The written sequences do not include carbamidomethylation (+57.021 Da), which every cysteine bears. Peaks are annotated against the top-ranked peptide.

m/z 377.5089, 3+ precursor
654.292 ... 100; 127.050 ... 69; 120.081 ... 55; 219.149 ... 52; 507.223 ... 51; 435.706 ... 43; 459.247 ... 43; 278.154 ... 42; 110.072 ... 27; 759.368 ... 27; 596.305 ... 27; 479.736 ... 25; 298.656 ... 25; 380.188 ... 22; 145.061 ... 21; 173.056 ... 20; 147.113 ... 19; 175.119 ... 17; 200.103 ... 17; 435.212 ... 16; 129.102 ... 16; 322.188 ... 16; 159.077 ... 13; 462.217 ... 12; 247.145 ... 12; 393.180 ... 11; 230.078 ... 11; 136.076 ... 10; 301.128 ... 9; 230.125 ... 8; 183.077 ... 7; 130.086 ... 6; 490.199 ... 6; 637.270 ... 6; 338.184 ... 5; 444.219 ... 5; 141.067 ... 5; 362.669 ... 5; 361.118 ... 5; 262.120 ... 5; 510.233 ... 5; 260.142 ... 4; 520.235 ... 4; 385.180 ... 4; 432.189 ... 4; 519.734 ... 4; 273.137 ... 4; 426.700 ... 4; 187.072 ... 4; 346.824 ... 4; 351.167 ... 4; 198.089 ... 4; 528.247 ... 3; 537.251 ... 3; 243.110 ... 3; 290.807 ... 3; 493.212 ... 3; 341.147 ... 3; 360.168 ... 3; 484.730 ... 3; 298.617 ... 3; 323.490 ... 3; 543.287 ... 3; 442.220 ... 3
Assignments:
mz,ion
175.119,y1
322.188,y2
459.247,y3
230.125,y3^2
596.305,y4
298.656,y4^2
759.368,y5
380.188,y5^2
444.219,y6^2
479.736,y7^2
537.251,y8^2
173.056,b2
442.220,y3-NH3
435.706,y6-NH3^2
528.247,y8-H2O^2
145.061,a2
159.077,DA-CO internal
187.072,DA internal
200.103,AQ internal
273.137,YH-CO internal
301.128,YH internal
110.072,Imm-H
120.081,Imm-F
136.076,Imm-Y
Top candidate: GDAQYHHFR, probability 0.99
PTMs: none
Elemental formula: C50H67N17O14
Calculated monoisotopic mass: 1129.5053 Da
Error: -0.4 ppm
Backbone bonds with an ion: 8 of 8
Taxon: Homo sapiens
Precursor neutral mass: 1129.505 Da

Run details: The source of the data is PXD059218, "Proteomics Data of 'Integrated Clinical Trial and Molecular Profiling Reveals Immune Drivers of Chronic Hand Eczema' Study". Sample: Homo sapiens. 4-mm lesional hand skin biopsies (or serum); trypsin digestion; label-free shotgun LC-MS/MS on an Orbitrap Exploris 480. Recorded for this sample: material: skin. The sample was digested using trypsin. Acquisition: HCD on Orbitrap Exploris 480.